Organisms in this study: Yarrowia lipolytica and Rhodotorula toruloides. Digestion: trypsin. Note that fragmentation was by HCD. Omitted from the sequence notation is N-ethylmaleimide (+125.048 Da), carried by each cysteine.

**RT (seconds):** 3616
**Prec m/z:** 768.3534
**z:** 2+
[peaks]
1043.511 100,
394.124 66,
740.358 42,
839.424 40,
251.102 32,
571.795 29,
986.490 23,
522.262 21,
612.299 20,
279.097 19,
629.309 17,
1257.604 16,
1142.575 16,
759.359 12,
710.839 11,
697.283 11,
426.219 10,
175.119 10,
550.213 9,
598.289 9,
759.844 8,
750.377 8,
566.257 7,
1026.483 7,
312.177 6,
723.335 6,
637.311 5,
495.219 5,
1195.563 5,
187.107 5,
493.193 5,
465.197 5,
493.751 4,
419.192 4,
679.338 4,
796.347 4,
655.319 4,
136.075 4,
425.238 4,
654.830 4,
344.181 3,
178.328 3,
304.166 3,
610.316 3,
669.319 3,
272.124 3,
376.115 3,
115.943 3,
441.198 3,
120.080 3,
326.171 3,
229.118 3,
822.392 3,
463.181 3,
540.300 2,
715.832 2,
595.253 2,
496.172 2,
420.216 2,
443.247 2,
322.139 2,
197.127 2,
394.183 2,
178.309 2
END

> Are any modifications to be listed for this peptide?
None to report.

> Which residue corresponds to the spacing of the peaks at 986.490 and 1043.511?
The spacing of 57.021 matches glycine (G), whose residue mass is 57.021.

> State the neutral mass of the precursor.
1534.692 Da, from (m/z − 1.00728) × 2.

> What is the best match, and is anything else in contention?
#1 DYDVGFVQWNHR (99%)

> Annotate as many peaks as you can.
1043.51	y8+
394.12	b3+
740.36	y5+
839.42	y6+
251.10	a2+
571.80	y9++
986.49	y7+
522.26	y8++
612.30	y4+
279.10	b2+
629.31	y10++
1257.60	y10+
1142.58	y9+
710.84	y11++
697.28	b6+
426.22	y3+
175.12	y1+
550.21	b5+
759.84	precursor-NH3++
1026.48	y8-NH3+
312.18	y2+
723.34	y5-NH3+
493.19	b4+
465.20	a4+
493.75	y7++
419.19	internal DVGF
796.35	b7+
136.08	Imm-Y
304.17	internal VGF
272.12	internal DVG
376.12	b3-H2O+
120.08	Imm-F
822.39	y6-NH3+
420.22	y6++